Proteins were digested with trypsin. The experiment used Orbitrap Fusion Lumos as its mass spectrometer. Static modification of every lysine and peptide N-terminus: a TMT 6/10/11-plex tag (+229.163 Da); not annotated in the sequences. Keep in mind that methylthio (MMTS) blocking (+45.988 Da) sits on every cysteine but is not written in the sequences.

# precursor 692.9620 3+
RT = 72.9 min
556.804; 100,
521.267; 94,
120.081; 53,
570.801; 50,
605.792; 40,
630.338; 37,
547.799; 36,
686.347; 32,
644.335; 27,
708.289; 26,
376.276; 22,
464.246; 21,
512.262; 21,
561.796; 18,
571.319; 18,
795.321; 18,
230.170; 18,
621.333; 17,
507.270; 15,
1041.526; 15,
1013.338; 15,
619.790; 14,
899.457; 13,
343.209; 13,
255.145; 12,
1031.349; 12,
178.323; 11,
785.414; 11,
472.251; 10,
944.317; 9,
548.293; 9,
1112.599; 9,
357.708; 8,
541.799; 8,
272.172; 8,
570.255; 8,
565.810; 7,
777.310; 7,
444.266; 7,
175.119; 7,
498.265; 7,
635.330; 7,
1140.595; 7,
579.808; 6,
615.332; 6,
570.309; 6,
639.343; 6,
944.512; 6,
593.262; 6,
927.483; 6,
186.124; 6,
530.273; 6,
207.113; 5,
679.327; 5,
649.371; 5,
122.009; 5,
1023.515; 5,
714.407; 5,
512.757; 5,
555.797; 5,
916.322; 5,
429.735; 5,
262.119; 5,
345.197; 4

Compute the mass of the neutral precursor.
It is 2075.864 Da, since (m/z − 1.00728) × 3 gives that value.

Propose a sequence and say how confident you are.
DVCDSCSFNVDVEAPR, 99%

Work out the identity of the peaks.
120.08: Imm-F; 686.35: y6; 708.29: b4; 571.32: y5; 795.32: b5; 230.17: tag ion; 1013.34: b7-H2O; 899.46: y8; 343.21: y3; 255.15: y2-NH3; 1031.35: b7; 785.41: y7; 472.25: y4; 944.32: b6; 272.17: y2; 777.31: b5-H2O; 444.27: b2; 175.12: y1; 593.26: b3; 916.32: a6; 345.20: b1

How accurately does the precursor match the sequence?
Calc. m/z 692.9614, error +0.9 ppm.

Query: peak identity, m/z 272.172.
That peak, m/z 272.172, is y2: the last 2 residues (PR), charge 1+.